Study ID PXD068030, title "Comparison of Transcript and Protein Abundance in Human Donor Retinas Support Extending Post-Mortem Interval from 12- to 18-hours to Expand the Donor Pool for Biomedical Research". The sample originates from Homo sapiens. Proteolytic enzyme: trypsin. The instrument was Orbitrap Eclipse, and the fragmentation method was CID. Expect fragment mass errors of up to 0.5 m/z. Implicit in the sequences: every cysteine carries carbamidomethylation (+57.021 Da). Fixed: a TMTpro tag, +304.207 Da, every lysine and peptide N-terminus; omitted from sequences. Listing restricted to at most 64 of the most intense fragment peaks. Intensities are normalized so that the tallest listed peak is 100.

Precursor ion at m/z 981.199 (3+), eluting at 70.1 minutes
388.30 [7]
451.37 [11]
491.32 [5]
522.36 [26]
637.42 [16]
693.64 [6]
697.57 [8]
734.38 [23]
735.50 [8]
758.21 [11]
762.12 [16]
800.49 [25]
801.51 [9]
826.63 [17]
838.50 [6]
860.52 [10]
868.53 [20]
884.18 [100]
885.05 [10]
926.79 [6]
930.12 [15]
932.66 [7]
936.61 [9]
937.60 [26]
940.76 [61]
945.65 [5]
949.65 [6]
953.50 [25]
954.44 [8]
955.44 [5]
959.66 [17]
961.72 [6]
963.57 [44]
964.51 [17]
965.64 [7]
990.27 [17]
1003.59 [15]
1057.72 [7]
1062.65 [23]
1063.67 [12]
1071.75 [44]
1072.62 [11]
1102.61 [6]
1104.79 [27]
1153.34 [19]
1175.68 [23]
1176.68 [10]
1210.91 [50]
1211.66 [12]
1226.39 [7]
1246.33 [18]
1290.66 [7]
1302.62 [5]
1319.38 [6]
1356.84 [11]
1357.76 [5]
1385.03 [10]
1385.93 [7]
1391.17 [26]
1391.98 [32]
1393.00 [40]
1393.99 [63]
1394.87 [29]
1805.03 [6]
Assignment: WQDNIKEEDIVYYDAK (near certain, 99%)
Elemental formula: C116[13C]21H208N24[15N]6O40 | Intensity explained: 65% | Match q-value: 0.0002 | Protein: Voltage-dependent calcium channel subunit alpha-2/delta-2 (CACNA2D2, Q9NY47) | Residues: 150-165 | Organism: Homo sapiens | Order not fixed by the main ion series: Q2-D3, N4-I5
Interpreted peaks: [(451.37, "y1"), (522.36, "y2"), (637.42, "y3"), (800.49, "y4"), (963.57, "y5"), (1062.65, "y6"), (1175.68, "y7"), (1290.66, "y8"), (1104.79, "y13^2+"), (1226.39, "y15^2+"), (491.32, "b1"), (734.38, "b3"), (961.72, "b5"), (1393.99, "b6"), (697.57, "b6^2+"), (762.12, "b7^2+"), (826.63, "b8^2+"), (884.18, "b9^2+"), (940.76, "b10^2+"), (990.27, "b11^2+"), (1071.75, "b12^2+"), (1210.91, "b14^2+"), (1246.33, "b15^2+"), (945.65, "y5-H2O"), (1153.34, "b13^2+ or y14-H2O^2+"), (735.50, "b3 M+1"), (801.51, "y4 M+1"), (964.51, "y5 M+1"), (1063.67, "y6 M+1"), (1176.68, "y7 M+1"), (1394.87, "b6 M+1")]